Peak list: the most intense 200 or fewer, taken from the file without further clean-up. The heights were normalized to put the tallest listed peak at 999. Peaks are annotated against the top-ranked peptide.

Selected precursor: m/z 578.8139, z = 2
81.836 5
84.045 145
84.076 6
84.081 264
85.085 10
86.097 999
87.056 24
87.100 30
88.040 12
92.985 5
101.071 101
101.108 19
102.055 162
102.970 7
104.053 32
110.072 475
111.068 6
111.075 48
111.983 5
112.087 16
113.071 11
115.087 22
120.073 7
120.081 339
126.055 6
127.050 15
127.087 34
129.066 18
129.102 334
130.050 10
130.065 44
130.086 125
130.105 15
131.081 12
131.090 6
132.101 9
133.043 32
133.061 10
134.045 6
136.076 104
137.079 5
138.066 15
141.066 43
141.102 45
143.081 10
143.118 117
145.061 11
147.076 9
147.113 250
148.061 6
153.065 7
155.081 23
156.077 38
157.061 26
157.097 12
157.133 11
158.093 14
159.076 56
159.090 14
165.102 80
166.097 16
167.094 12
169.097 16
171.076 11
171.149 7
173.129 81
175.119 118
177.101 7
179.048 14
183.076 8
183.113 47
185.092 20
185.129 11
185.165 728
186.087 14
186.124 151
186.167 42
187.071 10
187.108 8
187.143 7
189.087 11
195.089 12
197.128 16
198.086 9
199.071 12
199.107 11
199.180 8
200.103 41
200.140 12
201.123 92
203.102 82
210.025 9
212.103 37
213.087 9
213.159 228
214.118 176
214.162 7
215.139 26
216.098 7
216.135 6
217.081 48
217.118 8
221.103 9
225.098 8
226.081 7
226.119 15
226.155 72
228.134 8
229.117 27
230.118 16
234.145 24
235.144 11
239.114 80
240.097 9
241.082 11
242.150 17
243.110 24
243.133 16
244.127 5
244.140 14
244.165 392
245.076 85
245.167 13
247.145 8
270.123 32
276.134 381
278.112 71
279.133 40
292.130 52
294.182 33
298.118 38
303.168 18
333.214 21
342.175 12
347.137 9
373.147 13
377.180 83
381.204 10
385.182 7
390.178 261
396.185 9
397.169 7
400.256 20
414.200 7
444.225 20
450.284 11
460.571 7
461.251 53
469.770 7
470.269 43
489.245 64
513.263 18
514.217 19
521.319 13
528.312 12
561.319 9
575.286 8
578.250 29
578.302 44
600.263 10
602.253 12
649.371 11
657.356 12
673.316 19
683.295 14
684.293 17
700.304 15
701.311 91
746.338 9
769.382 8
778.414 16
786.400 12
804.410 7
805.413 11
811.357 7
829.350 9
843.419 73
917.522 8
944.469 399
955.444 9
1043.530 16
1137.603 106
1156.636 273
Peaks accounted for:
ion	m/z
y1	147.113
y2	244.165
y4	400.256
y5	528.312
y6	657.356
y7	786.400
y8	843.419
y9	944.469
y10	1043.530
b2	213.159
y1-H2O	129.102
y1-NH3	130.086
y2-H2O	226.155
y10-H2O++	513.263
a2	185.165
int EQGV	414.200
immonium E-H2O	84.045
immonium K-NH3	84.081
immonium L/I	86.097
immonium Q	101.071
immonium K	101.108
immonium E	102.055
immonium K-NH3 isotope	85.085
immonium L/I isotope	87.100
y1-NH3 isotope	131.090
a2 isotope	186.167
b2 isotope	214.162
y2 isotope	245.167
Putative IDs:
  IVTGEEQGVPK (high)
Modified residues: none; Calculated mass: 1155.6136 Da; Precursor mass error: -0.3 ppm; Intensity explained: 45%; Bonds covered: 9 of 10; Precursor neutral mass: 1155.613 Da; Peptide ends: one end was not made by the enzyme; Order taken from the database: G8-V9

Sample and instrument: Organism(s): Mus musculus. Experimental condition: strain: NOD; material: pancreatic islets. The protease here was trypsin. Data were collected on timsTOF. Multiply charged fragments may be listed at their singly charged m/z, since the data were charge-deconvoluted.